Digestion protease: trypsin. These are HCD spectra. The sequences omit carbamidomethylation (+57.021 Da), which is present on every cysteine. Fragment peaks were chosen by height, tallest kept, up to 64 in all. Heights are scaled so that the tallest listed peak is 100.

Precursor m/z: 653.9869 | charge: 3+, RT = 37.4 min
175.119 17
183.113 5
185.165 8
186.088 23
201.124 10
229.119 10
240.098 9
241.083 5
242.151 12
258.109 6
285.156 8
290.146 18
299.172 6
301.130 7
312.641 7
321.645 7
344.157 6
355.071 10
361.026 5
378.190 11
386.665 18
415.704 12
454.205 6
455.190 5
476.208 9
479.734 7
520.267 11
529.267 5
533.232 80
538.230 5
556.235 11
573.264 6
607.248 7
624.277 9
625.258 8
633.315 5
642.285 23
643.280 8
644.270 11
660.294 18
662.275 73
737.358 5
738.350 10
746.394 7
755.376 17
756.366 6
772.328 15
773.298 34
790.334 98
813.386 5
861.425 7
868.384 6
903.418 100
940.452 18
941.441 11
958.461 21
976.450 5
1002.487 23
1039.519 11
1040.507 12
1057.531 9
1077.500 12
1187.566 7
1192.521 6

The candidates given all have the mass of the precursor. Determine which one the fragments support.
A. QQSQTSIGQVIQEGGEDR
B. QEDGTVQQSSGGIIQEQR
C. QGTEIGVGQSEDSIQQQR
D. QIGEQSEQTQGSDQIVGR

Answer: A
Matching the b and y ions to the spectrum gives 14 for A, 2 for B, 3 for C and 3 for D.

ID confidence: 99%
Fragment annotation: 175.12 -> y1, 290.15 -> y2, 476.21 -> y4, 533.23 -> y5, 662.28 -> y6, 790.33 -> y7, 903.42 -> y8, 1002.49 -> y9, 1187.57 -> y11, 344.16 -> b3, 573.26 -> b5, 660.29 -> b6, 958.46 -> b9, 1057.53 -> b10, 644.27 -> y6-H2O, 772.33 -> y7-H2O, 386.67 -> y7-H2O^2, 240.10 -> b2-NH3, 454.21 -> b4-H2O, 455.19 -> b4-NH3, 556.24 -> b5-NH3, 642.29 -> b6-H2O, 755.38 -> b7-H2O, 940.45 -> b9-H2O, 941.44 -> b9-NH3, 1039.52 -> b10-H2O, 1040.51 -> b10-NH3, 183.11 -> internal SI-H2O, 186.09 -> internal GQ, 201.12 -> internal SI, 242.15 -> internal IQ, 258.11 -> internal QE, 285.16 -> internal GQV, 299.17 -> internal IGQ